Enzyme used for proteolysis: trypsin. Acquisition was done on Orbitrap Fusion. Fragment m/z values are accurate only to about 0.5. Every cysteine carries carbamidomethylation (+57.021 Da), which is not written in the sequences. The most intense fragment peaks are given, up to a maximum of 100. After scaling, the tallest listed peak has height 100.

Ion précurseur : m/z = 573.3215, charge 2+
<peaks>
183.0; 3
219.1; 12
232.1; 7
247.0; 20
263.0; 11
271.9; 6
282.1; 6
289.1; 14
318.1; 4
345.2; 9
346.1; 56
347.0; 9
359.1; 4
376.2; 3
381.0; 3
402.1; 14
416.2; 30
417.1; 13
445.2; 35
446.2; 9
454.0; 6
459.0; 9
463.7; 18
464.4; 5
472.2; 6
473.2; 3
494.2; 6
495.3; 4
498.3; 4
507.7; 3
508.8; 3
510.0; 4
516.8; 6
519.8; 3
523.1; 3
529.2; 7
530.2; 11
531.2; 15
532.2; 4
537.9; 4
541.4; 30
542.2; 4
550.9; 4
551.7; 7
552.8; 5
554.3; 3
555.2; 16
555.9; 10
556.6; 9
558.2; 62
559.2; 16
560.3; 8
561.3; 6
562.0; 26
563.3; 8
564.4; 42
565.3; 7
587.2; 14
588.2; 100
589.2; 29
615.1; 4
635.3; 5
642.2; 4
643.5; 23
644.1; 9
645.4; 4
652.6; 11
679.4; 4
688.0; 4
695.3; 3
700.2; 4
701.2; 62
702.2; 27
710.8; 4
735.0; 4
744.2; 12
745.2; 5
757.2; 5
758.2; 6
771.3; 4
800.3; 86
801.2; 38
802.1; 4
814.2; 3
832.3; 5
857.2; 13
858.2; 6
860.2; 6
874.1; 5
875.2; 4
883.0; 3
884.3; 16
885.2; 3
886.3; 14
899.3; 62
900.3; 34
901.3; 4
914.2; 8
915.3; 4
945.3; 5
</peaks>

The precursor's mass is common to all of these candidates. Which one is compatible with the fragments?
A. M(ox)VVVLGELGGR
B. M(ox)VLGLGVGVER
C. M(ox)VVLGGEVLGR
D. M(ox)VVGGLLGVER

Pick A, M(ox)VVVLGELGGR. Matched b and y ions per candidate: 16 for A, 6 for B, 10 for C and 4 for D.

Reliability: confident, 99%
Peak assignments: [(219.1, "a2"), (232.1, "y2"), (247.0, "b2"), (289.1, "y3"), (318.1, "a3"), (346.1, "b3"), (402.1, "y4"), (445.2, "b4"), (446.2, "b4 isotope"), (530.2, "a5"), (531.2, "y5"), (532.2, "y5 isotope"), (558.2, "b5"), (559.2, "b5 isotope"), (564.4, "p-H2O++"), (587.2, "a6"), (588.2, "y6"), (589.2, "y6 isotope"), (701.2, "y7"), (702.2, "y7 isotope"), (744.2, "b7"), (745.2, "b7 isotope"), (800.3, "y8"), (801.2, "y8 isotope"), (857.2, "b8"), (858.2, "b8 isotope"), (899.3, "y9"), (900.3, "y9 isotope")]